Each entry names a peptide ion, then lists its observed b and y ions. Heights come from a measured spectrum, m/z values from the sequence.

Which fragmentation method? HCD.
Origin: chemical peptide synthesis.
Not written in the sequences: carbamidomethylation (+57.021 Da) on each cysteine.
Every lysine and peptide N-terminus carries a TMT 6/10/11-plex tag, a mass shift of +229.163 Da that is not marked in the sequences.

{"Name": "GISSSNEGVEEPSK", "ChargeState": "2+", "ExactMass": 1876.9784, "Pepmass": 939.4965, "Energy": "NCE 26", "MZ": [560.361, 1318.632, 904.457, 974.536, 689.403, 1189.590, 818.446, 400.276, 1478.717, 376.276, 1060.547, 487.308, 775.415, 574.340, 661.372, 917.514, 1103.578, 1304.653, 1391.685, 961.479, 1217.621, 287.192, 1502.717], "I": [100, 69, 33, 33, 30, 30, 21, 19, 18, 16, 16, 10, 10, 9, 8, 8, 8, 8, 8, 6, 6, 5, 5], "ion": ["y3+", "b11+", "b7+", "y7+", "y4+", "b10+", "y5+", "b2+", "y12+", "y1+", "b9+", "b3+", "b6+", "b4+", "b5+", "y6+", "y8+", "y10+", "y11+", "b8+", "y9+", "b1+", "b13+"]}

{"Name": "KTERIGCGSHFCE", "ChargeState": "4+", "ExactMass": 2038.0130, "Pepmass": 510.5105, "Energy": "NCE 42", "MZ": [483.275, 308.091, 724.408, 680.892, 454.264, 528.961, 148.060, 409.263, 487.313, 435.257, 652.381, 325.211, 294.218, 344.742, 572.366, 587.428, 792.938, 381.913, 455.159, 543.855, 817.518], "I": [100, 82, 76, 39, 35, 24, 20, 18, 11, 10, 10, 9, 8, 7, 6, 5, 5, 4, 3, 3, 3], "ion": ["b9+++", "y2+", "b9++", "b8++", "b8+++", "b10+++", "y1+", "b3++", "b4++", "b7+++", "b7++", "b4+++", "b1++", "b2++", "b6++", "b1+", "b10++", "b6+++", "y3+", "b5++", "b3+"]}

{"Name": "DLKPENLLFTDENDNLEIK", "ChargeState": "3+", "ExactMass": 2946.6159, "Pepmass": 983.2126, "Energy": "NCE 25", "MZ": [691.426, 764.961, 872.998, 376.276, 618.402, 634.884, 1052.054, 815.484, 489.360, 937.519, 845.529, 1230.139, 408.273, 1074.599, 1165.618, 994.541, 521.321, 1109.076, 1203.642, 960.556, 1419.716, 731.486, 345.197, 1286.681, 1318.669, 1566.785, 578.342, 783.896, 1302.220, 1381.846, 458.281, 710.362, 1067.049, 1268.761, 1528.914, 1679.869, 840.438, 1041.635, 1155.677, 1245.678, 456.800], "I": [100, 75, 70, 56, 42, 41, 40, 39, 38, 38, 30, 23, 20, 20, 20, 19, 18, 18, 18, 17, 17, 16, 15, 15, 14, 13, 12, 7, 7, 6, 4, 4, 4, 3, 3, 3, 2, 2, 2, 2, 1], "ion": ["b8++", "b9++", "b11++", "y1+", "y3+", "b7++", "b14++", "b10++", "y2+", "b12++", "y5+", "b17++", "b3++", "y7+", "b16++", "b13++", "b5++", "b15++", "y8+", "y6+", "y10+", "y4+", "b1+", "b18++", "y9+", "y11+", "b6++", "y11++", "y18++", "b8+", "b2+", "y10++", "y16++", "b7+", "b9+", "y12+", "y12++", "b5+", "b6+", "y17++", "b4++"]}